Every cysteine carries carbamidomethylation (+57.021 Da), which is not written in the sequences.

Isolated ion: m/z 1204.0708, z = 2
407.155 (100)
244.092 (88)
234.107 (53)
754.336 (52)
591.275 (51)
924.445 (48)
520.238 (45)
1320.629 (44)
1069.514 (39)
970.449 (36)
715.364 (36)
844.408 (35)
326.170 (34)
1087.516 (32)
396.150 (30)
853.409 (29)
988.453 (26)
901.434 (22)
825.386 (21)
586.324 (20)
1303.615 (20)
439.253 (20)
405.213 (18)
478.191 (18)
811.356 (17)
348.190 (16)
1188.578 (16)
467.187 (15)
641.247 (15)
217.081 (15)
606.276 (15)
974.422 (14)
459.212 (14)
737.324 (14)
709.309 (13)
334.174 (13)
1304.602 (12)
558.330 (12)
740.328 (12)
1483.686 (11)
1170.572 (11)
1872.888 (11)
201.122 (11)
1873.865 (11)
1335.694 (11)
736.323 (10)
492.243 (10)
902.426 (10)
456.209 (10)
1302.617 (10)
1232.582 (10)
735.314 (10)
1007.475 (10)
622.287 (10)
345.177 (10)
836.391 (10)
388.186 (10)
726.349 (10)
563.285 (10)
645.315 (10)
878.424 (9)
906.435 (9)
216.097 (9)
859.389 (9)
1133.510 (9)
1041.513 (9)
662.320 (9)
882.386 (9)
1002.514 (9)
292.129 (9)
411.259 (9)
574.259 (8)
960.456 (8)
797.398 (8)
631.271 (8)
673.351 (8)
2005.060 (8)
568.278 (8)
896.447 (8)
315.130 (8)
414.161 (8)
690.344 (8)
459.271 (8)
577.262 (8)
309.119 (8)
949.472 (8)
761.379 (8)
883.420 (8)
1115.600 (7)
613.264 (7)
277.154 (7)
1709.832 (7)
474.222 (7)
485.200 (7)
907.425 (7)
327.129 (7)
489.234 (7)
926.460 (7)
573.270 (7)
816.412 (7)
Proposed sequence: DQYIAYVAYPLDLFEEGSVTN
How sure: 99%
Formula: C111H159N23O37 | Calculated monoisotopic mass: 2406.1267 Da | Intensity explained: 53% | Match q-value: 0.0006 | Neutral mass: 2406.127 Da | Specificity: one end was not made by the enzyme | Order not fixed by the main ion series: D1-Q2, P10-L13, E16-V19, T20-N21
Matched peaks:
234.11 y2
606.28 y6
735.31 y7
882.39 y8
1320.63 y12
1483.69 y13
244.09 b2
407.16 b3
520.24 b4
591.28 b5
754.34 b6
853.41 b7
924.45 b8
1087.52 b9
217.08 y2-NH3
1302.62 y12-H2O
573.27 b5-H2O
736.32 b6-H2O
906.44 b8-H2O
907.43 b8-NH3
216.10 a2
492.24 a4
563.29 a5
896.45 a8
201.12 int. VT
277.15 int. YI
292.13 int. QY
326.17 int. PLD
334.17 int. AYV
345.18 int. GSVT
348.19 int. YIA
405.21 int. QYI
439.25 int. PLDL
489.23 int. YPLD
586.32 int. PLDLF
715.36 int. PLDLFE

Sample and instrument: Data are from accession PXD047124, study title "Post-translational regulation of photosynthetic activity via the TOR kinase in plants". The sample was sourced from Nicotiana benthamiana. Experimental condition: material: leaf; treatment: biotin labelling; time: 30 min; extract: streptavidin enrichment of biotinylated proteins. Cleaved with trypsin. Instrument: Q Exactive, HCD.